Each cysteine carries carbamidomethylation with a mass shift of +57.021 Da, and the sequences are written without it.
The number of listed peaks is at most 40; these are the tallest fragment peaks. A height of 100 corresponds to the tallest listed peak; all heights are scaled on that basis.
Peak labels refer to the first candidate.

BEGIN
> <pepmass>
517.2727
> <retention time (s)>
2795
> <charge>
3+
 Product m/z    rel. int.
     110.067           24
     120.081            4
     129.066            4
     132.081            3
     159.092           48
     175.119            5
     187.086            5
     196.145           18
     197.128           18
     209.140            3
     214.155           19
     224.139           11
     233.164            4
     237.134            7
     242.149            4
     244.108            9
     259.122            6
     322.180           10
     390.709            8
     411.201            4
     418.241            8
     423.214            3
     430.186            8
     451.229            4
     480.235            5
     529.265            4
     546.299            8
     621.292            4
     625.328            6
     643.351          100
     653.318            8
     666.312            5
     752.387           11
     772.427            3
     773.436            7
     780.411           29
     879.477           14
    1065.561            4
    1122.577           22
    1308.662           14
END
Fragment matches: 159.092: W immonium; 175.119: y1; 209.140: int(VH-CO); 214.155: a2; 224.139: b2-H2O; 237.134: int(VH); 242.149: b2; 244.108: int(WG); 322.180: y6++; 390.709: y7++; 411.201: b3-NH3; 418.241: y4; 423.214: int(WVH); 430.186: int(WGW); 480.235: int(GWVH); 546.299: y5; 643.351: y6; 653.318: b5-H2O; 752.387: b6-H2O; 780.411: y7; 879.477: y8; 1065.561: y9; 1122.577: y10; 1308.662: y11
ID: QLWGWVHPQATAR
Match confidence: 99%
Chemical formula: C72H104N22O17 | Mass error: +0.8 ppm | Protein match: NAD-dependent epimerase/dehydratase domain-containing protein (SMACR_08813, A0A8S8ZDX6) | Protein positions: 196-208 | Taxon: Sordaria macrospora | Neutral mass: 1548.796 Da | Residues whose order the peaks leave open: Q1-L2, A10-A12

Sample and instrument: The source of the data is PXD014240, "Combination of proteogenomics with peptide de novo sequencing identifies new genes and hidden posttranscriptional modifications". This sample is of Sordaria macrospora origin. The protease here was trypsin.